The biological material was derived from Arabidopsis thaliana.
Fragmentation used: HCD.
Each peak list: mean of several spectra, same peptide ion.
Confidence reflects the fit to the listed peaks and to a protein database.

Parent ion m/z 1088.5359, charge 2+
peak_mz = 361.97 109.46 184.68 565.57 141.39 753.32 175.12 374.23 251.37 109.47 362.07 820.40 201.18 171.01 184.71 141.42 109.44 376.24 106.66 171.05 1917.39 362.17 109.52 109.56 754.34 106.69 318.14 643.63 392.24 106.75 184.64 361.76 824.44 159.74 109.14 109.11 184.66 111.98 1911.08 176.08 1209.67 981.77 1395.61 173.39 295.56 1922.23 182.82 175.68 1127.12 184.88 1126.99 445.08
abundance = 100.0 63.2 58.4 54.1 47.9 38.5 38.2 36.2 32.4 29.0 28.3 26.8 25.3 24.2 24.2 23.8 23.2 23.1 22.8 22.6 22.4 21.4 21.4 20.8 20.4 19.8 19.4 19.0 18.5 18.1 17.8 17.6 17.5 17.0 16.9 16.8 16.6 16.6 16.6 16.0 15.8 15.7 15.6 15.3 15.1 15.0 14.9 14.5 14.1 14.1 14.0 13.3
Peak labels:
175.12	y1+
392.24	b1+
753.32	y6+
820.40	b5+
First choice: [iTRAQ8plex]-SAENNLYVVEGMQFDR
Match probability: 90%
Modifications: an iTRAQ 8-plex tag on the N-terminus
Molecular formula: C87[13C]7H146N25[15N]O31S
Residues the ladder does not order: A2-N5, L6-E10, G11-D15